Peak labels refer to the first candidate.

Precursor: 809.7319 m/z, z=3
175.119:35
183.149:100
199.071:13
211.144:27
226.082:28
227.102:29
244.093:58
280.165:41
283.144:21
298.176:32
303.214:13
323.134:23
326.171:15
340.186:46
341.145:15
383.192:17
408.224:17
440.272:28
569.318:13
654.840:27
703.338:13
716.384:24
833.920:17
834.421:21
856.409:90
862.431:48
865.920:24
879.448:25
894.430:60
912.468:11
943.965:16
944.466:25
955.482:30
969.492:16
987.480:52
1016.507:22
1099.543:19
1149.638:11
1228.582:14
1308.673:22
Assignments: 175.119 y1 +R, 303.214 y2 +K, 440.272 y3 +H, 569.318 y4 +E, 716.384 y5 +F, 879.448 y6 +Y, 1016.507 y7 +H, 703.338 y10++ +LQ[+0.9840]M[+15.9949], 865.920 y13++ +PLD, 894.430 y14++ +G, 943.965 y15++ +V, 987.480 y16++ +S, 244.093 b2 +EN, 341.145 b3 +P, 856.409 b15++, 1099.543 y8-CH4SO, 1228.582 y9-CH4SO, 833.920 y13-CH4SO++, 862.431 y14-CH4SO++, 955.482 y16-CH4SO++, 226.082 b2-H2O, 323.134 b3-H2O, 183.149 internal PI-CO, 211.144 internal PI, 280.165 internal PIS-H2O, 298.176 internal PIS, 326.171 internal PLD, 383.192 internal GPLD, 834.421 y13-CH4SO++ isotope, 944.466 y15++ isotope
Top candidate: ENPISVGPLDLQ[+0.9840]M[+15.9949]HYFEHKR
Estimated probability: 95%
Mods: deamidation on Q12 and oxidation on M13
Molecular formula: C108H163N29O33S
Calculated monoisotopic mass: 2426.1689 Da
Mass error: +2.1 ppm
Explained intensity: 82%
Cleavages seen: 14 of 19
Species: Acetivibrio thermocellus
Neutral mass: 2426.174 Da

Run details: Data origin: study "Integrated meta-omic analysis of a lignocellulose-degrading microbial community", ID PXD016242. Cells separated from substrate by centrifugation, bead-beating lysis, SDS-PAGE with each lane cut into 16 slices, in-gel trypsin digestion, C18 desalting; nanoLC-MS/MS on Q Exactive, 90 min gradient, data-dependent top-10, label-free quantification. Sample details: organism: SEM1b microbial consortium (Ruminiclostridium thermocellum, Coprothermobacter proteolyticus, Methanothermobacter thermautotrophicus and others); material: cells from culture; medium: spruce cellulose medium; time: 13 h. For digestion, trypsin was used. Run on Q Exactive, fragmented with HCD.